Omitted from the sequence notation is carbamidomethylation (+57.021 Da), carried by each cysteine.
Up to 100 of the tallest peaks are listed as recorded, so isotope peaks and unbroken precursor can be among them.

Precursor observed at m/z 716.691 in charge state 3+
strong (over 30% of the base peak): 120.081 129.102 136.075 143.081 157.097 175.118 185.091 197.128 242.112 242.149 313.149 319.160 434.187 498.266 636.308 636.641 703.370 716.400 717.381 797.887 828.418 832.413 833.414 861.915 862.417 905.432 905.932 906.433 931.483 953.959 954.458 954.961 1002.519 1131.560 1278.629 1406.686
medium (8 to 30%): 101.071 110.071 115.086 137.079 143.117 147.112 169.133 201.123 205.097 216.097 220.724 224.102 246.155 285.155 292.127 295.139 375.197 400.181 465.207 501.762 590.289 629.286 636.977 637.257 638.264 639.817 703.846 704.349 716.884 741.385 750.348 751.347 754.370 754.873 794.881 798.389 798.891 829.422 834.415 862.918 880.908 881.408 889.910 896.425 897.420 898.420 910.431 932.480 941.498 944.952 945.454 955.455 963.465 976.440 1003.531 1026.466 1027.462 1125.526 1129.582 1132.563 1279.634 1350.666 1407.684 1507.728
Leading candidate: AAVPSGASTGAFEAVELRDGDK
Reliability: firm, 99%
Mods: none; Formula: C91H146N26O34; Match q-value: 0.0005; Order taken from the database: G6-A7, G10-A11, G20-D21
Identified fragments: 115.09 a2; 120.08 imm F; 129.10 y1-H2O; 143.08 b2; 147.11 y1; 157.10 int. PS-CO; 169.13 int. VP-CO; 185.09 int. PS; 197.13 int. VP; 216.10 int. SGA; 224.10 int. PSG-H2O; 242.11 int. PSG; 242.15 b3; 313.15 int. PSGA; 319.16 y3; 400.18 int. PSGAS; 434.19 y4; 501.76 y9^2; 590.29 y5; 636.31 y19^3; 636.64 y19^3 iso1; 636.98 y19^3 iso2; 639.82 y11^2; 703.37 y6; 703.85 y13^2; 704.35 y13^2 iso1; 754.37 y14^2; 754.87 y14^2 iso1; 797.89 y15^2; 798.39 y15^2 iso1; 798.89 y15^2 iso2; 832.41 y7; 833.41 y7 iso1; 834.42 y7 iso2; 861.92 y17^2; 862.42 y17^2 iso1; 862.92 y17^2 iso2; 896.43 y18-H2O^2; 905.43 y18^2; 905.93 y18^2 iso1; 906.43 y18^2 iso2; 931.48 y8; 932.48 y8 iso1; 944.95 y19-H2O^2; 945.45 y19-H2O^2 iso1; 953.96 y19^2; 954.46 y19^2 iso1; 954.96 y19^2 iso2; 955.46 y19^2 iso3; 1002.52 y9; 1003.53 y9 iso1; 1131.56 y10; 1132.56 y10 iso1; 1278.63 y11; 1279.63 y11 iso1; 1406.69 y13; 1407.68 y13 iso1; 1507.73 y14

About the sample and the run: Sample details: organism: Homo sapiens; material: ancient dental calculus; protein fraction: insoluble (GuHCl). The protease here was trypsin.